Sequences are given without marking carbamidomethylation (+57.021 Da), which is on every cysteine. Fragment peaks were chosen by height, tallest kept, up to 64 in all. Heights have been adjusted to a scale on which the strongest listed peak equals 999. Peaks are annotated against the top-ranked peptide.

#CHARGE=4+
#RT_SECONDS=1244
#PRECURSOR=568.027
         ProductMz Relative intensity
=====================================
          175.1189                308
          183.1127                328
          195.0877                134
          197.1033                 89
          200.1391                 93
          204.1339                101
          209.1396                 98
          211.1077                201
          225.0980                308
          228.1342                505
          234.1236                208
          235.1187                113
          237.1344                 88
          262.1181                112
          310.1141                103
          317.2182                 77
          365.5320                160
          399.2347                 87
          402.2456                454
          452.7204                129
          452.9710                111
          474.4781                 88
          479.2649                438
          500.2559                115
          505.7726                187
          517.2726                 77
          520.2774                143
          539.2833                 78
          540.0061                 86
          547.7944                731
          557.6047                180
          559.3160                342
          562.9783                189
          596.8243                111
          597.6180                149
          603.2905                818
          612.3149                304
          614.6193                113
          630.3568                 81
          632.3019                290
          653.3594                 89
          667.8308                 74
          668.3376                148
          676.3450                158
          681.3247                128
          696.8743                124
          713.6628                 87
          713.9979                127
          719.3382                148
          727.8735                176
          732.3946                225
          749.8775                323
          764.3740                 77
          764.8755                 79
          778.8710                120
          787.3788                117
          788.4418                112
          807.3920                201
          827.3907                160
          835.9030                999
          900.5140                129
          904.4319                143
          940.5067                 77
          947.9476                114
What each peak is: 175.1189 = y1 +R, 402.2456 = y3 +NL, 517.2726 = y4 +D, 630.3568 = y5 +I, 479.2649 = y8++ +GNR, 547.7944 = y9++ +H, 365.5320 = y9+++, 612.3149 = y10++ +E, 676.3450 = y11++ +Q, 749.8775 = y12++ +F, 500.2559 = y12+++, 807.3920 = y13++ +D, 835.9030 = y14++ +G, 557.6047 = y14+++, 904.4319 = y15++ +H, 603.2905 = y15+++, 947.9476 = y16++ +S, 632.3019 = y16+++, 474.4781 = y16++++, 681.3247 = y17+++ +F, 719.3382 = y18+++ +N, 228.1342 = b2 +LN, 539.2833 = y9-NH3++, 667.8308 = y11-NH3++, 827.3907 = y14-NH3++, 211.1077 = b2-NH3, 200.1391 = a2, 195.0877 = int(HG), 197.1033 = int(SH-CO), 225.0980 = int(SH), 234.1236 = int(NF-CO), 262.1181 = int(NF), 310.1141 = int(HGD)
Best hit: LNFSHGDFQEHGNRIDNLR (confidence 99%)
Monoisotopic mass: 2268.0784 Da
Matched intensity: 67%
Cleavages seen: 15 of 18
Source protein: Pyruvate kinase (pykF, B6EM22)
Location: 33-51
Order not fixed by the main ion series: G12-R14, N17-L18

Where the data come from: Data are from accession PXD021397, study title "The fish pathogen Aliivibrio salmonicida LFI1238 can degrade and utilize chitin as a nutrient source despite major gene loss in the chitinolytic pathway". The sample was prepared from Aliivibrio salmonicida LFI1238. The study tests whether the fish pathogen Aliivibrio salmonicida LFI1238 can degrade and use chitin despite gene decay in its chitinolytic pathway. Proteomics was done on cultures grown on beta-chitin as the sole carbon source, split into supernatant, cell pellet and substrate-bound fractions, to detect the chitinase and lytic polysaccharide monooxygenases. For digestion, trypsin was used. Data were collected with HCD fragmentation on Q Exactive.